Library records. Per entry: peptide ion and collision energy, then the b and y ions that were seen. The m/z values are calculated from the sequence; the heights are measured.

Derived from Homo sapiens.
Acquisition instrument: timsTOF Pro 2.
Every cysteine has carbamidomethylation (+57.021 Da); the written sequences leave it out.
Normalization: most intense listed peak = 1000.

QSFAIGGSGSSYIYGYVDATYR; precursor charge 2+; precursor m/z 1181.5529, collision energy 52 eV
peak 363.166 I=449 = b3, peak 434.203 I=319 = b4, peak 439.230 I=573 = y3, peak 510.267 I=270 = y4, peak 547.287 I=1000 = b5, peak 625.294 I=135 = y5, peak 724.362 I=373 = y6, peak 748.362 I=551 = b8, peak 887.426 I=368 = y7, peak 892.416 I=395 = b10
peak 944.447 I=454 = y8, peak 1107.510 I=373 = y9, peak 1220.595 I=265 = y10, peak 1383.658 I=49 = y11, peak 1470.690 I=200 = y12

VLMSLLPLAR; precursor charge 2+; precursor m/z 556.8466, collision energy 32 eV
peak 569.377 I=641 = y5, peak 682.461 I=451 = y6, peak 769.493 I=479 = y7, peak 900.534 I=1000 = y8, peak 1013.618 I=465 = y9

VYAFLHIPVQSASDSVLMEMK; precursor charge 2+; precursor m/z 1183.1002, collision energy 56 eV
peak 334.176 I=1000 = b3, peak 538.236 I=805 = y4, peak 594.329 I=513 = b5, peak 651.320 I=796 = y5, peak 731.388 I=752 = b6, peak 837.421 I=327 = y7, peak 844.472 I=876 = b7, peak 1039.480 I=442 = y9, peak 1325.608 I=372 = y12, peak 1521.729 I=248 = y14

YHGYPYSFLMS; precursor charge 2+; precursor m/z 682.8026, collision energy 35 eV
peak 301.130 I=831 = b2, peak 358.151 I=478 = b3, peak 521.214 I=434 = b4, peak 618.267 I=890 = b5, peak 781.330 I=779 = b6, peak 844.391 I=74 = y7, peak 868.362 I=1000 = b7, peak 1015.431 I=949 = b8, peak 1128.515 I=934 = b9

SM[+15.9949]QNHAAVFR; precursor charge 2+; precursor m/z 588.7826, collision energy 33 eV
peak 322.187 I=902 = y2, peak 492.293 I=1000 = y4, peak 563.330 I=821 = y5, peak 700.389 I=956 = y6, peak 814.432 I=562 = y7, peak 855.378 I=893 = b8, peak 942.490 I=804 = y8

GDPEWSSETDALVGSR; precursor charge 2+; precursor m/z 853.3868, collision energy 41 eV
peak 319.172 I=1000 = y3, peak 399.151 I=458 = b4, peak 531.325 I=438 = y5, peak 585.230 I=630 = b5, peak 602.362 I=578 = y6, peak 672.262 I=286 = b6, peak 717.389 I=396 = y7, peak 759.294 I=365 = b7, peak 818.437 I=792 = y8, peak 888.337 I=490 = b8
peak 947.479 I=380 = y9, peak 989.385 I=344 = b9, peak 1034.511 I=854 = y10, peak 1104.412 I=344 = b10, peak 1121.543 I=578 = y11, peak 1175.449 I=630 = b11, peak 1307.623 I=47 = y12

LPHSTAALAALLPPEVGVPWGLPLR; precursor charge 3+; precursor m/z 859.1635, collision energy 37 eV
peak 385.256 I=257 = y3, peak 467.261 I=323 = b10++, peak 469.285 I=480 = y8++, peak 523.803 I=425 = b11++, peak 580.345 I=211 = b12++, peak 607.320 I=136 = b6, peak 628.872 I=289 = b13++, peak 660.377 I=252 = y12++, peak 678.357 I=131 = b7, peak 708.904 I=1000 = y13++
peak 765.446 I=63 = y14++, peak 819.964 I=267 = b17++, peak 838.493 I=163 = y7, peak 862.478 I=274 = b9, peak 933.515 I=245 = b10, peak 949.567 I=197 = y18++, peak 994.583 I=117 = y9, peak 1046.599 I=231 = b11, peak 1159.683 I=160 = b12, peak 1416.800 I=262 = y13